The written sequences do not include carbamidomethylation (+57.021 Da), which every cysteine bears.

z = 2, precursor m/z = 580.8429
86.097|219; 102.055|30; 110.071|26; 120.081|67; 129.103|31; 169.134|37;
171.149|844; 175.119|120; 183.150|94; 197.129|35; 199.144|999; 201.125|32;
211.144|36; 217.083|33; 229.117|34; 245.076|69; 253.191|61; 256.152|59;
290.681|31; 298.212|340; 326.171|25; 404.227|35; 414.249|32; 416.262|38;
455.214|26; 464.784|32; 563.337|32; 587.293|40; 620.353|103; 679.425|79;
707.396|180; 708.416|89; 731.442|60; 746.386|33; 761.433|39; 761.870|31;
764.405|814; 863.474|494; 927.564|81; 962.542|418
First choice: VVVVGSGFAGLR (prob. 99%)
Modifications: none
Calculated monoisotopic mass: 1159.6713 Da
Error: -0.1 ppm
Intensity explained: 76%
Bonds covered: 6 of 11
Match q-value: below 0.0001
Measured neutral mass: 1159.671 Da
Identified fragments: 86.097 = Imm-L/I; 120.081 = Imm-F; 171.149 = a2; 175.119 = y1; 199.144 = b2; 298.212 = b3; 416.262 = y4; 620.353 = y6; 764.405 = y8; 863.474 = y9; 962.542 = y10

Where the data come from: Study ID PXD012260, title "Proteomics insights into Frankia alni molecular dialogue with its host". Biological source: Frankia alni ACN14a. Conditions of this sample: strain: ACN14a. Protein digestion was performed with trypsin. Spectra from Q Exactive.